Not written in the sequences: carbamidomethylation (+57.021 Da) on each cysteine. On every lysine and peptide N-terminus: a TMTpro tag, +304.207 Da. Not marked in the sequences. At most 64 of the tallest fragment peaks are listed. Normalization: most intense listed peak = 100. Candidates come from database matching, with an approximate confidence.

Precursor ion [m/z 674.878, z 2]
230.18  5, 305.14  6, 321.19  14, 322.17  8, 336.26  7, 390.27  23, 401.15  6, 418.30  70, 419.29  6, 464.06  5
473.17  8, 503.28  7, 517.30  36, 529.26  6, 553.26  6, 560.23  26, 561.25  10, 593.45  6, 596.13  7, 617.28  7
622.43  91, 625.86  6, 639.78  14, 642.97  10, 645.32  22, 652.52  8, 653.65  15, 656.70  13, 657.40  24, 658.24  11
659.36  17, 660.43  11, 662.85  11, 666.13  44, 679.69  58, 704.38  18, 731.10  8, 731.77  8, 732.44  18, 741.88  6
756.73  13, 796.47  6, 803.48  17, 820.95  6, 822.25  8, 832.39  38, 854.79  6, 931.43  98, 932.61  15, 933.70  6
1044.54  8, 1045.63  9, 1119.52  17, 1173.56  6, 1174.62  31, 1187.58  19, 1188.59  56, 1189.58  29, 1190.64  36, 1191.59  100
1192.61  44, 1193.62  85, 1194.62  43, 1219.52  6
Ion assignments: 617.28 = y5 | 704.38 = y6 +S | 832.39 = y7 +Q | 931.43 = y8 +V | 418.30 = b1 +L | 517.30 = b2 +V | 645.32 = b3 +Q | 732.44 = b4 +S | 803.48 = b5 +A | 1045.63 = b7 +QN | 1174.62 = b8 +E | 401.15 = y3-NH3 | 529.26 = y4-NH3 | 390.27 = a1 | 666.13 = precursor-H2O^2+ | 419.29 = b1 13C | 932.61 = y8 13C
Candidate: LVQSAQNER
Match probability: 0.99
Modifications: only the fixed ones
Elemental formula: C50[13C]7H98N16[15N]2O19
Theoretical neutral mass: 1347.7431 Da
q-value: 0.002
Neutral mass: 1347.741 Da
Residues the ladder does not order: Q6-N7

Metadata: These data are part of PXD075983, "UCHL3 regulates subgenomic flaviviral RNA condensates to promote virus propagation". Source organism: Homo sapiens. Biotin-labelled proteins captured on streptavidin magnetic beads, eluted by boiling, digested, TMT labelled, peptides fractionated; LC-MS/MS on Q Exactive Orbitrap. Recorded for this sample: strain: HEK293; material: streptavidin pulldown of cell lysate; extract: biotinylated proteins (BASU proximity labelling, streptavidin enrichment); mixed conditions: ZIKV sfRNA-BoxB or control RNA motif, Zika virus or mock infection. enzyme=trypsin. MS2 spectra: CID, acquired on Q Exactive HF. Fragment m/z values are accurate only to about 0.5.